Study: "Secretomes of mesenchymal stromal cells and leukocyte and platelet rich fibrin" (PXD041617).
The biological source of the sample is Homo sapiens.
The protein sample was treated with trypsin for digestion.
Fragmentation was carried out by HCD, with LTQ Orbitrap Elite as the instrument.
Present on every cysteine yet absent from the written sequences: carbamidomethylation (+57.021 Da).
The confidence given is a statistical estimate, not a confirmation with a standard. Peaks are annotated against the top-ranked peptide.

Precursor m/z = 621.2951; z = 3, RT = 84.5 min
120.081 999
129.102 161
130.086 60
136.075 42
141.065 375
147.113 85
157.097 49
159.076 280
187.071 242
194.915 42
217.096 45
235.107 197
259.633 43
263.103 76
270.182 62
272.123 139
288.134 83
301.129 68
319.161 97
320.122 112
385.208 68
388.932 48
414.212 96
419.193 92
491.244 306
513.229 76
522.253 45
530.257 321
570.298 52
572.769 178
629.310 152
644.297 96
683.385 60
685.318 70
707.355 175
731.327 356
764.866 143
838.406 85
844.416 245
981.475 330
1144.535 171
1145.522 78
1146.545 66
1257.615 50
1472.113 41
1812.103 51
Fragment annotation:
mz,ion
147.113,y1 +K
319.161,y3 +GD
530.257,y5 +PN
644.297,y6 +N
731.327,y7 +S
844.416,y8 +I
981.475,y9 +H
491.244,y9++
1144.535,y10 +Y
572.769,y10++
1257.615,y11 +L
629.310,y11++
707.355,y13++ +GV
764.866,y14++ +D
838.406,y15++ +F
187.071,b2 +AD
129.102,y1-H2O
130.086,y1-NH3
513.229,y5-NH3
159.076,a2
157.097,internal GV
235.107,internal DF-CO
263.103,internal DF
270.182,internal GVL
272.123,internal DGV
301.129,internal YH
320.122,internal FDG
385.208,internal DGVL
414.212,internal LYH
419.193,internal FDGV
120.081,F immonium
136.075,Y immonium
Candidate peptides: {"ADFDGVLYHISNPNGDK": "confident, 99%"}
Molecular formula: C82H120N22O28
Monoisotopic mass: 1860.8642 Da
Precursor error: -0.4 ppm
Explained intensity: 84%
Bonds covered: 12 of 16
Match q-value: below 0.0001
Protein match: Actin-related protein 2/3 complex subunit 2 (ARPC2, O15144)
Position in protein: 36-52
Precursor neutral mass: 1860.863 Da
Cleavage: one end was not made by the enzyme
Order taken from the database: A1-D2, G5-V6, P13-N14, G15-D16